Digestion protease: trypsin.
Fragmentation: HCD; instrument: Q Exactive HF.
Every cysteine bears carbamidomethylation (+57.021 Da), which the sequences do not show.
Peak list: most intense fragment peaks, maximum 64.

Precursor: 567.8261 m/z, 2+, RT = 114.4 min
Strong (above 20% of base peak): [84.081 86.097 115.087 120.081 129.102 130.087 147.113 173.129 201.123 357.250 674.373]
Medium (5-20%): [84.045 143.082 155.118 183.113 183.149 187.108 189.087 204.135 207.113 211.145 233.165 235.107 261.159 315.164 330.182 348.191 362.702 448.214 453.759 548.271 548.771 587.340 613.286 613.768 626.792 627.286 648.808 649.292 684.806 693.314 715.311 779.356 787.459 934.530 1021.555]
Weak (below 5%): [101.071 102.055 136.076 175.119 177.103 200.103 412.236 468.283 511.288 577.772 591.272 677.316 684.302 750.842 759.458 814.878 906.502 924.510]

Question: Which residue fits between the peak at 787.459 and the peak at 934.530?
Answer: They sit 147.071 apart, and that matches phenylalanine (F) (residue mass 147.068).

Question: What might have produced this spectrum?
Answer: {"LSFLSTEPIK": "99%"}

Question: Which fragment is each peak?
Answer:
imm(E-H2O): 84.045
imm(K-NH3): 84.081
imm(L/I): 86.097
imm(E): 102.055
imm(F): 120.081
y1-H2O+: 129.102
y1-NH3+: 130.087
y1+: 147.113
a2+: 173.129
b2-H2O+: 183.113
PI-CO internal: 183.149
ST internal: 189.087
b2+: 201.123
SF-CO internal: 207.113
PI internal: 211.145
FL-CO internal: 233.165
SF internal: 235.107
FL internal: 261.159
b3-H2O+: 330.182
b3+: 348.191
y3+: 357.250
y4-H2O+: 468.283
y5+: 587.340
y6+: 674.373
y7+: 787.459
y8+: 934.530
y9+: 1021.555

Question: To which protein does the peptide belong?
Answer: Dihydroxyacetone phosphate acyltransferase (acl-7, G5EFP8, Caenorhabditis elegans), residues 616 to 625.

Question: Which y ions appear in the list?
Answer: y1, y3, y5, y6, y7, y8 and y9.